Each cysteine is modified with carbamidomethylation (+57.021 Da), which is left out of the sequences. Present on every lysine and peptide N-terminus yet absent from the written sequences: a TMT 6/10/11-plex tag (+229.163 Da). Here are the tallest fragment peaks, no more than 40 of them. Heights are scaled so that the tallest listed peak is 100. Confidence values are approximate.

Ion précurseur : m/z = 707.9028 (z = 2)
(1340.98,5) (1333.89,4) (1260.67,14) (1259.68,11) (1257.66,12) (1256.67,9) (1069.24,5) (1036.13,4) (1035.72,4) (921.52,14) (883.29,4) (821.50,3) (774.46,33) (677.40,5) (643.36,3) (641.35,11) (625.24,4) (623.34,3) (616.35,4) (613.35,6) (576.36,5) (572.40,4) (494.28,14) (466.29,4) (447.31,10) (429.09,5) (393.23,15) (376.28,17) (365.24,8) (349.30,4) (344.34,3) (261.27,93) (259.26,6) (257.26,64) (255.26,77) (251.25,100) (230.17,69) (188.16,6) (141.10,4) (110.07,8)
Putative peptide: YTFDPVSK
Est. probability: 90%
Runners-up: n/a
Calculated mass: 1413.7910 Da
Intensity explained: 29%
Cleavages seen: 4 of 7
Neutral mass: 1413.791 Da
Stretches of unproven order: D4-S7
Peak assignments: 230.17: whole tag | 365.24: a1 | 376.28: y1 | 393.23: b1 | 466.29: a2 | 494.28: b2 | 613.35: a3 | 623.34: b3-H2O | 641.35: b3 | 774.46: y5 | 921.52: y6

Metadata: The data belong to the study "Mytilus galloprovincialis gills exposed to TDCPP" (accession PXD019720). Origin (species): Mytilus galloprovincialis. Digested with trypsin. Acquisition was done on LTQ Orbitrap Elite.